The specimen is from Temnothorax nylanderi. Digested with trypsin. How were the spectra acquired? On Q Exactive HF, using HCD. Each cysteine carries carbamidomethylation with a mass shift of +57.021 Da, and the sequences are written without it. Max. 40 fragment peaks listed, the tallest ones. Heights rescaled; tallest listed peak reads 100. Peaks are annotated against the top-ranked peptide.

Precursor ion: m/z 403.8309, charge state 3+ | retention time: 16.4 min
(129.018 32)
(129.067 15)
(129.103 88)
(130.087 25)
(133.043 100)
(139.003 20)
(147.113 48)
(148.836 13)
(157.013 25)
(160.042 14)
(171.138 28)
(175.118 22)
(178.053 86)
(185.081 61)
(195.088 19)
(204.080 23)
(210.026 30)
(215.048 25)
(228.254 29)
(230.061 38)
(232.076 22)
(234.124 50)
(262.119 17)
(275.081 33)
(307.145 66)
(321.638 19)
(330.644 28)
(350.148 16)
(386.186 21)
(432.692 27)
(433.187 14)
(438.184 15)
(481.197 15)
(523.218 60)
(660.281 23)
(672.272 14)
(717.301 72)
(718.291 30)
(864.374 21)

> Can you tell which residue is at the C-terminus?
Lysine [K].

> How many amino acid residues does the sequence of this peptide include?
Residues: 10.

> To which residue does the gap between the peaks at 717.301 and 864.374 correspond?
A difference of 147.073 is observed; it matches phenylalanine (F), residue mass 147.068.

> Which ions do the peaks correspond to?
129.10 = y1-H2O+ | 130.09 = y1-NH3+ | 133.04 = immonium C(cam) | 147.11 = y1+ | 204.08 = a2+ | 232.08 = b2+ | 307.15 = y2+ | 321.64 = y5-H2O++ | 330.64 = y5++ | 350.15 = y6-H2O++ | 432.69 = y7++ | 481.20 = y8-NH3++ | 523.22 = y4+ | 660.28 = y5+ | 717.30 = y6+ | 864.37 = y7+

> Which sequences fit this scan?
ACNFGHSECK, 0.99